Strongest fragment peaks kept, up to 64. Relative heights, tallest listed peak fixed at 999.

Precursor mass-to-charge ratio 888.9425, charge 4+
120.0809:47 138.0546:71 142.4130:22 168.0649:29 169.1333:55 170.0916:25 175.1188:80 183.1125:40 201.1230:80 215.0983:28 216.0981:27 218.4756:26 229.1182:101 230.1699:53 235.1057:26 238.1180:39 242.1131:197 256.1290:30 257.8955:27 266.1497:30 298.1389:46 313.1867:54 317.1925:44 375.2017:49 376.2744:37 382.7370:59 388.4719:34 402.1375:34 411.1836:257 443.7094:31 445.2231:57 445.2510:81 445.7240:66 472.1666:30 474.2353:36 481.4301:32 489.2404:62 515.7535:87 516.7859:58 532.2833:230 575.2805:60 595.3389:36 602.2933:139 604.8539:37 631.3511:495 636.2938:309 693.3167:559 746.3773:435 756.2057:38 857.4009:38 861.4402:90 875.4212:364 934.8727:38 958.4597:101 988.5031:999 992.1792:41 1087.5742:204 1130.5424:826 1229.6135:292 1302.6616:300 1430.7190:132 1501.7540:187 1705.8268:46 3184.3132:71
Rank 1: [+229.1629]-T[+79.9663]PQGPVSATVEVSSPTGFAQSQVLEDVSQAAR (99%)
Modifications: a TMT 6/10/11-plex tag on the N-terminus and phosphorylation on T1
Explained intensity: 79%
Backbone bonds with an ion: 15 of 31
Order not fixed by the main ion series: P2-Q3, P5-F18, S21-Q22
Matched peaks: 988.5031 (y9), 1130.5424 (b9-H2O), 693.3167 (b4), 631.3511 (y6), 746.3773 (y7), 875.4212 (y8), 636.2938 (b3), 1302.6616 (y12), 1229.6135 (b10-H2O), 411.1836 (b1), 532.2833 (y5), 1087.5742 (y10), 1501.7540 (y14), 602.2933 (int(PTGFAQ)), 1430.7190 (y13), 958.4597 (b7-H2O), 229.1182 (int(VE)), 445.2510 (y4), 201.1230 (int(TV)), 175.1188 (y1), 230.1699 (tag ion), 120.0809 (imm(F)), 317.1925 (y3), 183.1125 (int(TV-H2O)), 238.1180 (int(PTG-H2O)), 474.2353 (int(PTGFA)), 595.3389 (b4-H3PO4), 256.1290 (int(PTG)), 216.0981 (int(QS))

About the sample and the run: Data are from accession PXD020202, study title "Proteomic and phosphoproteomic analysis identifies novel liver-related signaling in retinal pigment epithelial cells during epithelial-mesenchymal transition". The origin of the sample is Homo sapiens. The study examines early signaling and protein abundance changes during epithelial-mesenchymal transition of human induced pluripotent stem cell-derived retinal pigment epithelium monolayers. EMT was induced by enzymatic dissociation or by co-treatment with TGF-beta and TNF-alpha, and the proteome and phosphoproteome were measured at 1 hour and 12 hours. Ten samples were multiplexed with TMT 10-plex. The sample: strain: hiPSC-derived retinal pigment epithelium (from IMR-90 fibroblast iPSCs); material: cells. The protease used was trypsin. The peptides were measured on Q Exactive. Peaks come from MaxQuant's processed lists, in which most multiply charged fragments are given as 1+.